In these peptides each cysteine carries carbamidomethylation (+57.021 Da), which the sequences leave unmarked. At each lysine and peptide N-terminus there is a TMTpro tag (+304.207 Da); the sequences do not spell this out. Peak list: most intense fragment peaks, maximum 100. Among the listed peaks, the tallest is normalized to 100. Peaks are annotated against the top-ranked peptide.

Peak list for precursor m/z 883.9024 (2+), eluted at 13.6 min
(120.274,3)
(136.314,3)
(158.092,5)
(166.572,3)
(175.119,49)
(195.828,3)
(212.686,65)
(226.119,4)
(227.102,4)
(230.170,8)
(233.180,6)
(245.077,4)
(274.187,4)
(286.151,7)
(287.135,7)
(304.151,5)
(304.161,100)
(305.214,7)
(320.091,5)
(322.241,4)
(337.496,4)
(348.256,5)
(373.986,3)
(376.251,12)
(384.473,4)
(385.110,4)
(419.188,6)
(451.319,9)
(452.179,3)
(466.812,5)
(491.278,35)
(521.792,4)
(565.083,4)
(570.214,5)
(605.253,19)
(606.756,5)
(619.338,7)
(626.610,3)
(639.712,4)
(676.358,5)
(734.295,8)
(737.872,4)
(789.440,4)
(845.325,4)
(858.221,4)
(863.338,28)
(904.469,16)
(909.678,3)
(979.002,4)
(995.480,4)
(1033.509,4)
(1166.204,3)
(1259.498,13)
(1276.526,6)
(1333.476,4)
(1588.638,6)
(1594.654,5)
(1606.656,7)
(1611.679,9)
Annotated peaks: y1 +R (175.119); y2 +E (304.161); y3 +D (419.188); y5 +GE (605.253); y6 +E (734.295); y7 +E (863.338); y11 (1276.526); b1 +A (376.251); b2 +D (491.278); b3 +Q (619.338); b4 +G (676.358); b5 +L (789.440); b6 +D (904.469); b7 +E (1033.509); y1-NH3 (158.092); y2-H2O (286.151); y2-NH3 (287.135); y7-H2O (845.325); y11-NH3 (1259.498); a1 (348.256); internal DE (245.077); intact tag (305.214)
Call: ADQGLDEEGEDER
How sure: almost certain
Mods: only the fixed ones
Elemental formula: C64[13C]7H112N18[15N]2O32
Precursor mass error: -1.4 ppm
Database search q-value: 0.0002
Protein: Integrator complex subunit 1 (Ints1, F1M8D7)
Protein positions: 2045-2057
Organism: Rattus norvegicus
Residues the ladder does not order: G9-E10

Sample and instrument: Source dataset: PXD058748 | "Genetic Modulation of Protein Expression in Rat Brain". Origin (species): Rattus norvegicus. Sample details: material: whole brain. Proteolytic enzyme: trypsin. For these measurements the instrument was Orbitrap Fusion and fragmentation was done by HCD.